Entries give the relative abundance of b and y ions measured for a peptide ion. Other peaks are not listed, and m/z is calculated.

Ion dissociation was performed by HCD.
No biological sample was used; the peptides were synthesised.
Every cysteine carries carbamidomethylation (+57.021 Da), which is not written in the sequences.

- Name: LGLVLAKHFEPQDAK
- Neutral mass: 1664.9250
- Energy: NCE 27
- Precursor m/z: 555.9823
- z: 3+
 ProductMz  Intensity assignment
--------------------------------
   147.113         17        y1+
   171.113         24        b2+
   218.150         52        y2+
   279.648          3       y5++
   284.197         33        b3+
   333.177          3        y3+
   383.265         12        b4+
   416.774          2       b8++
   417.703          2       y7++
   486.233         16       y8++
   490.308          3       b9++
   496.349          2        b5+
   550.280         18       y9++
   554.829         15      b10++
   558.288         33        y5+
   585.799         24      y10++
   642.341        100      y11++
   687.331         12        y6+
   691.875         81      y12++
   724.898         50      b13++
   748.417         32      y13++
   776.928         88      y14++
   834.399         11        y7+
   971.458         10        y8+
  1108.651          3       b10+

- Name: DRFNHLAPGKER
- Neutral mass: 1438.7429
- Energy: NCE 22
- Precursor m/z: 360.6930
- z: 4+
 ProductMz  Intensity assignment
--------------------------------
   175.119         17        y1+
   216.632          9       y3++
   245.143          1       y4++
   257.489          1      y7+++
   267.127          1       b4++
   272.135          4        b2+
   293.669        100       y5++
   303.175         48      y8+++
   304.162         75        y2+
   329.188         70       y6++
   335.656         69       b5++
   341.189          5      y9+++
   379.537          5     b10+++
   385.730         46       y7++
   390.212          5     y10+++
   392.198         38       b6++
   419.204         19        b3+
   422.551          3     b11+++
   427.717         77       b7++
   432.257         12        y3+
   454.259         13       y8++
   476.243          2       b8++
   489.278         21        y4+
   504.754         26       b9++
   533.247         33        b4+
   568.802          1      b10++
   586.331         16        y5+
   657.368          3        y6+
   670.306         16        b5+
   770.452          1        y7+
   783.390          2        b6+
   854.427          4        b7+

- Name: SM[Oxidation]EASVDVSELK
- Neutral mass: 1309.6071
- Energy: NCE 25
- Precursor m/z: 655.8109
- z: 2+
 ProductMz  Intensity assignment
--------------------------------
   147.113         28        y1+
   235.075         82        b2+
   260.197         19        y2+
   364.117         41        b3+
   389.239          5        y3+
   435.154         32        b4+
   476.271         30        y4+
   522.186          3        b5+
   575.340         14        y5+
   612.295         12      y11++
   690.367         36        y6+
   789.435         27        y7+
   876.467         84        y8+
   947.504         59        y9+
  1076.547        100       y10+

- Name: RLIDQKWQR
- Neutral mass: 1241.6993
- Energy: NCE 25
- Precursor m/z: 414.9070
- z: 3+
 ProductMz  Intensity assignment
--------------------------------
   175.119          7        y1+
   245.132          3       y3++
   270.192          4        b2+
   303.178         14        y2+
   309.180          6       y4++
   373.209         25       y5++
   377.732          1       b6++
   383.277         10        b3+
   430.722          1       y6++
   470.772          3       b7++
   487.264          1       y7++
   489.257         62        y3+
   498.303        100        b4+
   534.801          1       b8++
   543.806          2       y8++
   617.352          9        y4+
   626.362         16        b5+
   745.410          1        y5+
   754.457          5        b6+
   860.437          1        y6+
   973.521          1        y7+

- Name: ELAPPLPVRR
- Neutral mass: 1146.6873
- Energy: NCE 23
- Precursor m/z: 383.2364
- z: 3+
 ProductMz  Intensity assignment
--------------------------------
   175.119          1        y1+
   243.134          5        b2+
   264.174          2       y4++
   314.171          1        b3+
   320.716          1       y5++
   369.243         42       y6++
   417.769        100       y7++
   453.288         57       y8++
   509.830          3       y9++
   527.341          2        y4+
   737.478          1        y6+

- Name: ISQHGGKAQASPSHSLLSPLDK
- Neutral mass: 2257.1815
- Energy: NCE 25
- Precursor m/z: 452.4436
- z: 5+
 ProductMz  Intensity assignment
--------------------------------
   147.113         39        y1+
   201.123         28        b2+
   236.642         24       y4++
   262.140         25        y2+
   280.158          5       y5++
   355.853          7     b11+++
   375.224         10        y3+
   462.901         15     b14+++
   472.277         59        y4+
   491.911         47     b15+++
   523.262         12        b5+
   529.606         35     b16+++
   533.275         58      b11++
   559.309         47        y5+
   567.301         18     b17+++
   596.311         31     b18+++
   597.330         46      y11++
   598.323         65     y18+++
   640.846         14      y12++
   644.010        100     y19+++
   672.393         48        y6+
   676.364         25      y13++
   785.477         16        y7+
   872.509         26        y8+

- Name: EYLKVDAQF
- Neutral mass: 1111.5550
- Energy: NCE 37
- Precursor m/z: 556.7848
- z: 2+
 ProductMz  Intensity assignment
--------------------------------
   166.086        100        y1+
   293.113         15        b2+
   294.145          2        y2+
   406.197          4        b3+
   633.361          6        b5+
   707.372          6        y6+
   748.388          7        b6+
   819.425          6        b7+

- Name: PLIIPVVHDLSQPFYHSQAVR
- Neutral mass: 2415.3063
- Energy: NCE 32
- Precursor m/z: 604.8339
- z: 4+
 ProductMz  Intensity assignment
--------------------------------
   175.119         23        y1+
   211.144        100        b2+
   324.228         61        b3+
   345.224          6        y3+
   349.191         20       y6++
   430.722         10       y7++
   437.312         18        b4+
   473.283         11        y4+
   534.365          5        b5+
   552.783         46       y9++
   560.315         54        y5+
   562.278         27     y14+++
   595.301         12     y15+++
   628.323          5     y16+++
   660.674         46     y17+++
   697.374         60        y6+
   698.369         21     y18+++
   716.870          8      y12++
   774.384         21      y13++
   842.913         35      y14++
   860.437         37        y7+
   892.447         11      y15++
   990.508         26      y17++
  1007.506         10        y8+
  1104.558         63        y9+

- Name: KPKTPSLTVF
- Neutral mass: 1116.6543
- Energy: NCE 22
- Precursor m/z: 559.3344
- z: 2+
 ProductMz  Intensity assignment
--------------------------------
   166.086         10        y1+
   226.155          3        b2+
   265.155         16        y2+
   354.250          1        b3+
   366.202          2        y3+
   376.737          1       b7++
   427.261         25       b8++
   455.298          4        b4+
   476.795        100       b9++
   495.287          3       y9++
   552.350          1        b5+
   639.382          1        b6+
   663.371          2        y6+
   752.466          5        b7+
   764.419          1        y7+
   853.514         12        b8+
   892.514          1        y8+
   952.583          5        b9+
   989.567          4        y9+

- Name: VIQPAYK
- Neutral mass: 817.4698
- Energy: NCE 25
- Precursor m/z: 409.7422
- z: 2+
 ProductMz  Intensity assignment
--------------------------------
   147.113         37        y1+
   213.160         55        b2+
   310.176         15        y2+
   341.218         15        b3+
   360.208          6       y6++
   381.213         10        y3+
   478.266        100        y4+
   606.325         98        y5+
   719.409         42        y6+

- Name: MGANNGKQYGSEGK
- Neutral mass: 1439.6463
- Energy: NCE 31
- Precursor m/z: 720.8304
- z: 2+
 ProductMz  Intensity assignment
--------------------------------
   147.113         22        y1+
   189.069         44        b2+
   204.134        100        y2+
   260.106         33        b3+
   374.149         20        b4+
   477.230         59        y5+
   477.238         59       y9++
   534.259         30      y10++
   591.281         61      y11++
   626.799         20      y12++
   640.294         63        y6+
   655.310         86      y13++
   768.352         45        y7+
   801.367         22        b8+
   953.469         60        y9+
  1067.512         43       y10+
  1237.527         17       b12+
  1309.613         18       y13+

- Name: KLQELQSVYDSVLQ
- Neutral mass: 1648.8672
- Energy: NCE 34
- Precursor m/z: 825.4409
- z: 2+
 ProductMz  Intensity assignment
--------------------------------
   147.076        100        y1+
   242.186          3        b2+
   260.160         73        y2+
   359.229          1        y3+
   370.245          6        b3+
   414.235          3       b7++
   446.261          1        y4+
   463.769          1       b8++
   499.287          5        b4+
   545.301          2       b9++
   561.288          1        y5+
   602.814          1      b10++
   612.372         12        b5+
   646.330          5      b11++
   740.430         13        b6+
   827.462         12        b7+
   926.531         32        b8+
  1089.594          6        b9+
  1204.621          7       b10+
  1291.653          6       b11+
  1390.721          3       b12+